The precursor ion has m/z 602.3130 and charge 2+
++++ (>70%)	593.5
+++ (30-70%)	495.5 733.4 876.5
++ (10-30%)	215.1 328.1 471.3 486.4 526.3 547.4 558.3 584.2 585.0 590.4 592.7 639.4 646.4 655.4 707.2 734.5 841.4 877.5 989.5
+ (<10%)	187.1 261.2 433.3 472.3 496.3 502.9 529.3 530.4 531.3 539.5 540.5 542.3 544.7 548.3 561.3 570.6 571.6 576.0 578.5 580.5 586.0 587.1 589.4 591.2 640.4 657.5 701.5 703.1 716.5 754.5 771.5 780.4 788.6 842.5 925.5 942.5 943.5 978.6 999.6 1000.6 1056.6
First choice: DVIE(me)SVNTANK
Reliability: highly likely, 90%
Modified residues: methylation on E4 | Elemental formula: C50H86N14O20 | Calculated mass: 1202.6143 Da | Precursor mass error: -2.4 ppm | Share of listed intensity explained: 62% | Observed mass: 1202.611 Da | Order taken from the database: D1-V2, T8-A9, N10-K11
Annotated peaks: 261.2 -> y2, 433.3 -> y4, 547.4 -> y5, 646.4 -> y6, 733.4 -> y7, 876.5 -> y8, 989.5 -> y9, 495.5 -> y9++, 215.1 -> b2, 328.1 -> b3, 471.3 -> b4, 558.3 -> b5, 657.5 -> b6, 771.5 -> b7, 943.5 -> b9, 529.3 -> y5-H2O, 486.4 -> y9-H2O++, 639.4 -> b6-H2O, 754.5 -> b7-NH3, 925.5 -> b9-H2O, 187.1 -> a2, 593.5 -> precursor-H2O++, 472.3 -> b4 isotope, 548.3 -> y5 isotope, 640.4 -> b6-H2O isotope, 734.5 -> y7 isotope, 877.5 -> y8 isotope

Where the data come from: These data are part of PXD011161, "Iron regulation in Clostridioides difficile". The sample under study is from Clostridioides difficile 050-P50-2011. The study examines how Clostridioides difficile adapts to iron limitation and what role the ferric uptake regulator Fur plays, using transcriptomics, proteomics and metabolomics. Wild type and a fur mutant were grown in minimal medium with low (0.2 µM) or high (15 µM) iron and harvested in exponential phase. Sample conditions: material: cells (cytoplasmic proteome); genotype: wild type; treatment: low iron; dose: 0.2 µM iron; time: exponential growth phase; medium: Clostridium difficile minimal medium (CDMM). Digestion: trypsin. Tandem mass spectra were obtained on LTQ Orbitrap Elite by means of CID fragmentation. Fragment m/z values are accurate only to about 0.5.